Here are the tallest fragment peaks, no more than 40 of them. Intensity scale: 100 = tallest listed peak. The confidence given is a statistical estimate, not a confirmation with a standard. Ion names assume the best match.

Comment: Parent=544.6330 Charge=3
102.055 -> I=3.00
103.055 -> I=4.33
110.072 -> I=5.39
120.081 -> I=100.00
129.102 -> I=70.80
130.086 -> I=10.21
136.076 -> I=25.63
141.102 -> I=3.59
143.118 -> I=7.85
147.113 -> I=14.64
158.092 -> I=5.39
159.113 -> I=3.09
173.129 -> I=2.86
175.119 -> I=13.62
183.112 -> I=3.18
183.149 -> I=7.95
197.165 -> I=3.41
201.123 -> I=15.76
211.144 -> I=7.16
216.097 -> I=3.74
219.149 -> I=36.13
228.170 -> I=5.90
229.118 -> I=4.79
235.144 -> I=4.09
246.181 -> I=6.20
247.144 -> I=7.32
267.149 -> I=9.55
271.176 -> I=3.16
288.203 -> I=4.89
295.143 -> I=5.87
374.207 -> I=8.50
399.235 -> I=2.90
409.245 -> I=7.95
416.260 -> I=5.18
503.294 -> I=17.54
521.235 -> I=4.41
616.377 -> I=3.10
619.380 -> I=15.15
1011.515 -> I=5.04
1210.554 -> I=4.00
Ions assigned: Imm-F 120.081, y1-H2O+ 129.102, y1-NH3+ 130.086, Imm-Y 136.076, y1+ 147.113, internal-PI-CO 183.149, internal-PI 211.144, a2+ 219.149, y2-H2O+ 228.170, y2+ 246.181, b2+ 247.144, internal-FF-CO 267.149, internal-FF 295.143, internal-PIY 374.207, y3+ 409.245, internal-KYND 521.235, y5+ 619.380, y8+ 1011.515
Candidates, best first:
1. VFFVKYNDPIYVK 0.99
Mods: none | Monoisotopic mass: 1630.8759 Da | Mass error: +0.8 ppm | Explained intensity: 74% | Measured neutral mass: 1630.877 Da | Residues the ladder does not order: V1-F2, F3-K5, Y6-D8, P9-I10

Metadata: Species of origin: Homo sapiens. The sample: strain: HUVEC (primary human umbilical vein endothelial cells); material: endothelial cells; extract: cytoplasmic protein fraction; treatment: untreated control; method: Q Exactive, data-dependent acquisition, label-free. Digested with trypsin. Ion dissociation was performed by HCD.